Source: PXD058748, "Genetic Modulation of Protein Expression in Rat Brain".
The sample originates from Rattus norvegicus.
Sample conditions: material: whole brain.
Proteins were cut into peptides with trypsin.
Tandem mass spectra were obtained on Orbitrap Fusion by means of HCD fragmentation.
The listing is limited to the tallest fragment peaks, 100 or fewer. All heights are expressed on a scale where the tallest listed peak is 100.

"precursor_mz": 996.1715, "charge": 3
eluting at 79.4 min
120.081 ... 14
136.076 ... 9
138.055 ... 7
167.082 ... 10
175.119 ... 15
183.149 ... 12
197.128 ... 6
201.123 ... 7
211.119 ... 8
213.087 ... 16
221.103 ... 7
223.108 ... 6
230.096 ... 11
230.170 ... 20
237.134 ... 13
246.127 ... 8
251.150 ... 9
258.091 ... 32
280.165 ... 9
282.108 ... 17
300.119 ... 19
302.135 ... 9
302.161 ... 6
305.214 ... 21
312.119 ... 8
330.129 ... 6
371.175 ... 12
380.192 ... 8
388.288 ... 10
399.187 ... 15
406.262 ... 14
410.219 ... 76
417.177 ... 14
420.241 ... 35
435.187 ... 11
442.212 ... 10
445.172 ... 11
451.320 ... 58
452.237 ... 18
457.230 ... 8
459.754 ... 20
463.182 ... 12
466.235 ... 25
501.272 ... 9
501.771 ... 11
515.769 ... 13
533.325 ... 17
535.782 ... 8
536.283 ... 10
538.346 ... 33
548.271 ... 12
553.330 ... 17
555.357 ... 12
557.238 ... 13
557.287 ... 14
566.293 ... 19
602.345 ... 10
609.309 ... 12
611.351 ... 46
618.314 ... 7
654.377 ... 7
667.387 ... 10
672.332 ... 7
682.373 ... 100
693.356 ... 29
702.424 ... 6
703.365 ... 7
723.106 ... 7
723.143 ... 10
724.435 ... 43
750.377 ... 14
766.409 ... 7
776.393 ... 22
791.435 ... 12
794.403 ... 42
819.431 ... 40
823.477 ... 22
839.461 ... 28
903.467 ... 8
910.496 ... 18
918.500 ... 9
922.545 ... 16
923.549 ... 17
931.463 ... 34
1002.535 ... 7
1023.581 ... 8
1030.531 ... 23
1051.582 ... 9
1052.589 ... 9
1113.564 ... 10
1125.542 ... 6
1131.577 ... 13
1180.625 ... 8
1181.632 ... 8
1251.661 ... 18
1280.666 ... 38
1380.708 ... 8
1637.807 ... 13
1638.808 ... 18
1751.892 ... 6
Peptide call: (tmtpro)-DLC(cam)THVTPDSYIPC(cam)LADLC(cam)K(tmtpro) [almost certain]
PTMs: a TMTpro tag on the N-terminus, carbamidomethylation on C3, carbamidomethylation on C14, carbamidomethylation on C19 and a TMTpro tag on K20; Elemental formula: C117[13C]14H210N28[15N]4O40S3; Mass error: +1.1 ppm; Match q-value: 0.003; Observed mass: 2985.493 Da
Peak assignments:
451.320,y1+
611.351,y2+
724.435,y3+
794.403,b4+
1280.666,y8+
420.241,b1+
931.463,b5+
693.356,b3+
839.461,y4+
466.235,b5++
1030.531,b6+
776.393,b4-H2O+
305.214,cleaved tag
300.119,internal-PDS
566.293,b7++
910.496,y5+
533.325,b2+
282.108,internal-PDS-H2O
557.287,b7-H2O++
557.238,internal-PC(cam)LAD
515.769,b6++
1131.577,b7+
371.175,internal-IPC(cam)
463.182,internal-PDSY
442.212,internal-PC(cam)LA
1113.564,b7-H2O+
136.076,immonium Y
903.467,a5+
457.230,b5-H2O++
1023.581,y6+
672.332,b9++
1002.535,a6+
766.409,a4+